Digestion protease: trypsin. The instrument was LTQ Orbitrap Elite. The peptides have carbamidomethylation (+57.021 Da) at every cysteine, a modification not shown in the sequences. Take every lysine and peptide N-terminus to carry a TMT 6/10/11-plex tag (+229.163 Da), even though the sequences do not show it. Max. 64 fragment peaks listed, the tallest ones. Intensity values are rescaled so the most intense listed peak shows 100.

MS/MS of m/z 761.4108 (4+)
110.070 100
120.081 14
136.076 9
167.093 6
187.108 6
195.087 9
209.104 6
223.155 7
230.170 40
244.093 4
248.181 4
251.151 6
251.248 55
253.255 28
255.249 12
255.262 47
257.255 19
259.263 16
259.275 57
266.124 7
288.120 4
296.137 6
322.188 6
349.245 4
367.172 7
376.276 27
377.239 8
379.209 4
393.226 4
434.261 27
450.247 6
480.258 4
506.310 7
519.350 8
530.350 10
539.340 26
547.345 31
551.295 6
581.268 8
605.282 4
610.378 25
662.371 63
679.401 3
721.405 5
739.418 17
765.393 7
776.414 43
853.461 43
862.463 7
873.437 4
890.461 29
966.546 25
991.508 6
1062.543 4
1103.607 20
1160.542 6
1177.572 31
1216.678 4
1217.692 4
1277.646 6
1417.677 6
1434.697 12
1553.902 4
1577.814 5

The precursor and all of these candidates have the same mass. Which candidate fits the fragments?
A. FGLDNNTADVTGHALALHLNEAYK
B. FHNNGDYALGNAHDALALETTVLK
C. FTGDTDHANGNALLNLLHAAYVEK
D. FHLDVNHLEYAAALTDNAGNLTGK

A fits best. How many b and y ions match? 18 for A, 5 for B, 2 for C and 2 for D.

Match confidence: 99%
Peak assignments: imm(H) at 110.070, imm(F) at 120.081, imm(Y) at 136.076, int. GH-CO at 167.093, int. GH at 195.087, int. HA at 209.104, int. LH-CO at 223.155, tag ion at 230.170, int. NE at 244.093, int. LH at 251.151, int. GHA at 266.124, int. TAD at 288.120, int. TGH at 296.137, int. HAL at 322.188, a(1) at 349.245, int. TGHA at 367.172, y(1) at 376.276, b(1) at 377.239, int. GHAL at 379.209, int. HALA at 393.226, b(2) at 434.261, a(3) at 519.350, y(2) at 539.340, b(3) at 547.345, y(3) at 610.378, b(4) at 662.371, y(4)-H2O at 721.405, y(4) at 739.418, b(5) at 776.414, y(5) at 853.461, a(6) at 862.463, b(6)-NH3 at 873.437, b(6) at 890.461, y(6) at 966.546, b(7) at 991.508, b(8) at 1062.543, y(7) at 1103.607, b(9)-NH3 at 1160.542, b(9) at 1177.572, y(8) at 1216.678, y(8) isotope at 1217.692, b(12)-NH3 at 1417.677, b(12) at 1434.697